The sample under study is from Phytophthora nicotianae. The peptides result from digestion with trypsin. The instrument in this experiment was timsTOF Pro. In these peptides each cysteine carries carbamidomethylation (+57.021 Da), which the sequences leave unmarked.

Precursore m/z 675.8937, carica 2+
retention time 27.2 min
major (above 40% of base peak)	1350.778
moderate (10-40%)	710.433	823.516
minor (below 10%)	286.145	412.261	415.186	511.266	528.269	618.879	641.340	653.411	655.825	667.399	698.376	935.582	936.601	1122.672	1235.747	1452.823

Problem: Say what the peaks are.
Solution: 653.411 y6, 710.433 y7, 823.516 y8, 412.261 y8^2, 936.601 y9, 1122.672 y11, 1235.747 y12, 286.145 b3, 415.186 b4, 528.269 b5, 641.340 b6, 698.376 b7, 1350.778 parent

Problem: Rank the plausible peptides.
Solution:
#1 DLGEILGGKPVPR (firm)

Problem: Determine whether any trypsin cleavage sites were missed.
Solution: No, none.

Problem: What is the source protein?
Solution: White protein (AM587_10007643, A0A0W8BX67), residues 1025 to 1037; number of other genes with the same peptide: 4.

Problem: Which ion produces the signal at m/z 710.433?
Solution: The signal at m/z 710.433 is annotated y7: the last 7 residues (GGKPVPR), charge 1+.